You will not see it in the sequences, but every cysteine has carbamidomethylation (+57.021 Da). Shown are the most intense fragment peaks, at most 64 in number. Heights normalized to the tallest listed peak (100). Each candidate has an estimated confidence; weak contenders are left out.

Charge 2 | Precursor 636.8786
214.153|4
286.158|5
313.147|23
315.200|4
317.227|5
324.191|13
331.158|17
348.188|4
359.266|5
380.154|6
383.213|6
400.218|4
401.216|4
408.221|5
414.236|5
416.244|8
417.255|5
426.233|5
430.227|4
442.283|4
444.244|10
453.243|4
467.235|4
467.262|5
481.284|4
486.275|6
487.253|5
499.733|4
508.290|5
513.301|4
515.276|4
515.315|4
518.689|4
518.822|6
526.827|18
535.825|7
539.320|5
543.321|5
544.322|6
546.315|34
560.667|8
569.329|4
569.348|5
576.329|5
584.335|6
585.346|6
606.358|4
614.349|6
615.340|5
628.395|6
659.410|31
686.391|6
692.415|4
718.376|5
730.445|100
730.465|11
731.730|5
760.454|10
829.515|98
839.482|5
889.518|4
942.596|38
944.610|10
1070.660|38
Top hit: TTQIVALTAGAVK (0.99)
Mods: none; Explained intensity: 62%; Bonds covered: 6 of 12; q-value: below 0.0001; Source protein: Aminoacyl-histidine dipeptidase (CCNA_03127, A0A0H3CE08); Residues: 351-363; Taxon: Caulobacter vibrioides; Measured neutral mass: 1271.743 Da; Termini: one end was not made by the enzyme; Residues whose order the peaks leave open: T8-K13
Labelled peaks: 546.315 (y6), 659.410 (y7), 730.445 (y8), 829.515 (y9), 942.596 (y10), 1070.660 (y11), 535.825 (y11²⁺), 331.158 (b3), 444.244 (b4), 543.321 (b5), 614.349 (b6), 526.827 (y11-H2O²⁺), 313.147 (b3-H2O), 426.233 (b4-H2O), 515.315 (a5)

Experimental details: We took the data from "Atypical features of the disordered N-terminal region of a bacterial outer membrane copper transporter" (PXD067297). Derived from Caulobacter vibrioides NA1000. Recorded for this sample: strain: NA1000; medium: PYE. The sample was digested using trypsin. Mass spectrometer: timsTOF Pro.